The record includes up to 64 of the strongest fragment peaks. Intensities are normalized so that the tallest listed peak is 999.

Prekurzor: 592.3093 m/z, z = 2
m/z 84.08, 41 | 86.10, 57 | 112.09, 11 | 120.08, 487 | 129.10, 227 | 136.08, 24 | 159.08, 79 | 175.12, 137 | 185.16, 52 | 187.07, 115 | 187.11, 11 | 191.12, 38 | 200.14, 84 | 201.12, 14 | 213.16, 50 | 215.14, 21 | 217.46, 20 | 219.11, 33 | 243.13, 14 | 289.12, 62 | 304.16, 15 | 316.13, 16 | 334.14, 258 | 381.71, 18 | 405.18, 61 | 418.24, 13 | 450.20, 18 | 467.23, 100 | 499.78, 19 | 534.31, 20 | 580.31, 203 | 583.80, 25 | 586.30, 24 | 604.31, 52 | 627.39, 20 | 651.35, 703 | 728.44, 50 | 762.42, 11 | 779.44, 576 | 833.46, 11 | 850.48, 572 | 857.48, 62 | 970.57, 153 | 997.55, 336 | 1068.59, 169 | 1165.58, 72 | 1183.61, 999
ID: DAFAKAIYER 0.99
Modifications: none
Molecular formula: C54H82N14O16
Precursor error: +0.6 ppm
Explained intensity: 86%
Backbone bonds with an ion: 9 of 9
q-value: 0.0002
Species: Homo sapiens
Measured neutral mass: 1182.604 Da
Stretches of unproven order: none
Interpreted peaks: {"84.08": "imm K-NH3", "86.10": "imm L/I", "112.09": "imm R-NH3", "120.08": "imm F", "136.08": "imm Y", "159.08": "a(2)", "175.12": "y(1)", "187.07": "b(2)", "191.12": "int(AF-CO)", "200.14": "int(AK)", "219.11": "int(AF)", "304.16": "y(2)", "316.13": "b(3)-H2O", "334.14": "b(3)", "381.71": "y(6)-NH3++", "405.18": "b(4)", "418.24": "int(AFAK)", "450.20": "y(3)-NH3", "467.23": "y(3)", "580.31": "y(4)", "583.80": "precursor-NH3++", "586.30": "b(6)-H2O", "604.31": "b(6)", "651.35": "y(5)", "762.42": "y(6)-NH3", "779.44": "y(6)", "850.48": "y(7)", "997.55": "y(8)", "1068.59": "y(9)", "1183.61": "precursor"}
Probably co-isolated: IVIETGPLKGR, charge 2, m/z 591.86; its peaks: b(2) 213.16, y(6) 627.39, y(7) 728.44, y(8) 857.48, y(9) 970.57

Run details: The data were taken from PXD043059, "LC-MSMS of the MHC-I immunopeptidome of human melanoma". The sample was sourced from Homo sapiens. Sample conditions: extract: MHC class I immunoprecipitated peptides. Was there a digestion step? No, the peptides were measured without protease treatment. The instrument used was orbitrap.